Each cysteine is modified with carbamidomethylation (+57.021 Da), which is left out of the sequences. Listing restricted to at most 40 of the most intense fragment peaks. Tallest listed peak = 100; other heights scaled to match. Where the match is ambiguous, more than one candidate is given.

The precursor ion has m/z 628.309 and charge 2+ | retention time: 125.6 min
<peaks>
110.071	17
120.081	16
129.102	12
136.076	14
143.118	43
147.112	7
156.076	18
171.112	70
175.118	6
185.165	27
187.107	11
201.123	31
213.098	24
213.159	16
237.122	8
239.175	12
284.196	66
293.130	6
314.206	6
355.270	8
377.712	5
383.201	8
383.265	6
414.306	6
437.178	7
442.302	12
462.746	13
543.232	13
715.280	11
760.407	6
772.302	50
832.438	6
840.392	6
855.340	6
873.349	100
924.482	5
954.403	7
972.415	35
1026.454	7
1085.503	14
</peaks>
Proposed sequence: AVLVTGGDCGLGH
ID confidence: confident
Other possibilities: none found
Modifications: only the fixed ones; Monoisotopic mass: 1254.6027 Da; Bonds covered: 9 of 12; Source protein: 17-beta-hydroxysteroid dehydrogenase type 2 (HSD17B2, P37059); Residues: 84-96; Observed mass: 1254.603 Da; Residues the ladder does not order: A1-V2, G7-D8, G10-L11
Peaks accounted for:
| m/z | ion |
|---|---|
| 873.349 | y9 |
| 171.112 | b2 |
| 284.196 | b3 |
| 772.302 | y8 |
| 143.118 | a2 |
| 972.415 | y10 |
| 201.123 | int(VT) |
| 185.165 | int(VL-CO) |
| 213.098 | y2 |
| 156.076 | y1 |
| 110.071 | Imm-H |
| 213.159 | int(VL) |
| 1085.503 | y11 |
| 543.232 | y5 |
| 715.280 | y7 |
| 383.201 | y4 |
| 355.270 | a4 |
| 437.178 | y9^2 |
| 954.403 | y10-H2O |
| 314.206 | int(LVT) |
| 383.265 | b4 |
| 855.340 | y9-H2O |

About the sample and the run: The sample is from Homo sapiens. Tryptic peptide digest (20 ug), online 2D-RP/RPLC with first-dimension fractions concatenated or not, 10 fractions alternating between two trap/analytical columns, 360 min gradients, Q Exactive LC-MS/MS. Sample details: fraction: 04. Acquired with HCD fragmentation.